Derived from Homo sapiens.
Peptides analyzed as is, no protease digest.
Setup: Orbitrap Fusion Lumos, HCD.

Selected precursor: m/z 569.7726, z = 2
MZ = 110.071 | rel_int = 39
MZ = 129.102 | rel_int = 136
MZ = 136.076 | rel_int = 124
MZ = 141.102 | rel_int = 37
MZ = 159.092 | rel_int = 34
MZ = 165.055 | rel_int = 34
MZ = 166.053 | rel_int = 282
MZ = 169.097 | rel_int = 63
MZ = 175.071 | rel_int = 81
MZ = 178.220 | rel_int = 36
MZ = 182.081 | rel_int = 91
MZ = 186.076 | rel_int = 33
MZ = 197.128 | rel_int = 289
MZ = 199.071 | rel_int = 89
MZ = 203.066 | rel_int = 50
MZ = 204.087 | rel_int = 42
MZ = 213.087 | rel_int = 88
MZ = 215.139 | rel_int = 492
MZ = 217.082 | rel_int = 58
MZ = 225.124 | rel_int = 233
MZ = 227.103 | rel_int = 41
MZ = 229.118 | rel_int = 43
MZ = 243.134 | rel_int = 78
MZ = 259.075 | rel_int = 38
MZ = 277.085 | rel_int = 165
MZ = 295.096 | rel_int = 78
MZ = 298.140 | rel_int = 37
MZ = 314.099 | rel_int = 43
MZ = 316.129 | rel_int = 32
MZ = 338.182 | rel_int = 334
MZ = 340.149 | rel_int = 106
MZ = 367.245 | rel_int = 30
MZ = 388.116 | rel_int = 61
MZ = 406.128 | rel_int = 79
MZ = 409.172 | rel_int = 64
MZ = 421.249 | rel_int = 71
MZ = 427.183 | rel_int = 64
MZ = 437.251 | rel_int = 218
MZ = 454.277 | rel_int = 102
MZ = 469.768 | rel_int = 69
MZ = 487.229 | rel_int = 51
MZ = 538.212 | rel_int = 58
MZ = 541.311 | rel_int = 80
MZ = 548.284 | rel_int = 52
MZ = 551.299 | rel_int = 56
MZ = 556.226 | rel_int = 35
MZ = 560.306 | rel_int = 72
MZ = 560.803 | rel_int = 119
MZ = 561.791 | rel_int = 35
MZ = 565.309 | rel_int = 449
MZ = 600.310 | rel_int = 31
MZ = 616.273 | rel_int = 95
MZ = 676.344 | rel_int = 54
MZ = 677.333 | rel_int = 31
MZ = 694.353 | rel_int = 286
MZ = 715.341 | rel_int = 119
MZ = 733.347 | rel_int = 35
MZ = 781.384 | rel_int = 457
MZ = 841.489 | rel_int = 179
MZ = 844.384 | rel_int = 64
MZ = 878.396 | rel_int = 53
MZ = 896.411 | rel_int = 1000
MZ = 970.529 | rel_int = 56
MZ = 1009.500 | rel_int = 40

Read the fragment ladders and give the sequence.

Since the precursor at m/z 569.7726 has charge 2+, its neutral mass is 1137.531 Da.

Reading from the C-terminal end, the y series starts at water plus a proton (19.018):
y1 182.081: +163.063 = Y
y2 338.182: +156.101 = R
y3 437.251: +99.069 = V
y4 565.309: +128.058 = Q
y5 694.353: +129.044 = E
y6 781.384: +87.031 = S
y7 896.411: +115.027 = D
y8 1009.500: +113.089 = L/I
MH+ exceeds the last y ion by 129.04, corresponding to E

The peptide that matches is ELDSEQVRY, with a calculated mass of 1137.530 Da. Telling L from I takes more than these masses.

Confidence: 99%
Peak assignments: y1 = 182.081, y2 = 338.182, y3 = 437.251, y4 = 565.309, y5 = 694.353, y6 = 781.384, y7 = 896.411, y8 = 1009.500, b2 = 243.134, y4-NH3 = 548.284, y5-H2O = 676.344, y7-H2O = 878.396, b2-H2O = 225.124, b3-H2O = 340.149, b4-H2O = 427.183, b5-H2O = 556.226, a2 = 215.139, internal DS-CO = 175.071, internal SE-H2O = 199.071, internal DS = 203.066, internal SE = 217.082, internal LD = 229.118, immonium Y = 136.076